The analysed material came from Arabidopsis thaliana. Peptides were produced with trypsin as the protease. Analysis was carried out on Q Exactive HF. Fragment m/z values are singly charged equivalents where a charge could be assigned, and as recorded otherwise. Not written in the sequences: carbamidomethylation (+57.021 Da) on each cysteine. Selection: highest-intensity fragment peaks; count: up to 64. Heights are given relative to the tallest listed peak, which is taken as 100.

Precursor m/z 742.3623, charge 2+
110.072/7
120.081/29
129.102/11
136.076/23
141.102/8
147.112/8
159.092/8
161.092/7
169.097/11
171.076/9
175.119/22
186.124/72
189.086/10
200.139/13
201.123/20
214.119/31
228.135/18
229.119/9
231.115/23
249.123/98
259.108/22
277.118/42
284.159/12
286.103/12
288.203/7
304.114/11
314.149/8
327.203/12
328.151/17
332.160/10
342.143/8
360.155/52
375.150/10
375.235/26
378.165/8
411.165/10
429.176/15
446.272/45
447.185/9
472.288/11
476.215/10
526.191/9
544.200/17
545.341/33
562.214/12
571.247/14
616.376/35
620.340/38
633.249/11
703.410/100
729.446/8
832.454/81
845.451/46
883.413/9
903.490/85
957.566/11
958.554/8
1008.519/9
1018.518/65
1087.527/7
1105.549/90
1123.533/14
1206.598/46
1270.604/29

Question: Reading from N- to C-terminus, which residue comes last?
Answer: Lysine [K].

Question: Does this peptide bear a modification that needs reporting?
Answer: None to report.

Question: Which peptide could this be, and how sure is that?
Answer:
  NVFDYPQPTFQK, 95%

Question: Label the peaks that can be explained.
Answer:
147.11	y1+
620.34	y5+
845.45	y7+
1008.52	y8+
1123.53	y9+
1270.60	y10+
214.12	b2+
476.22	b4+
129.10	y1-H2O+
186.12	a2+
120.08	imm(F)
136.08	imm(Y)
Probably co-isolated: EFTSDAESAVASLR, 2+, precursor 741.86. Ions: y1+ 175.12, b2+ 277.12, y2+ 288.20, y3+ 375.24, b3+ 378.17, y4+ 446.27, y5+ 545.34, y6+ 616.38, y7+ 703.41, y8+ 832.45, y9+ 903.49, y10+ 1018.52, y11+ 1105.55, y12+ 1206.60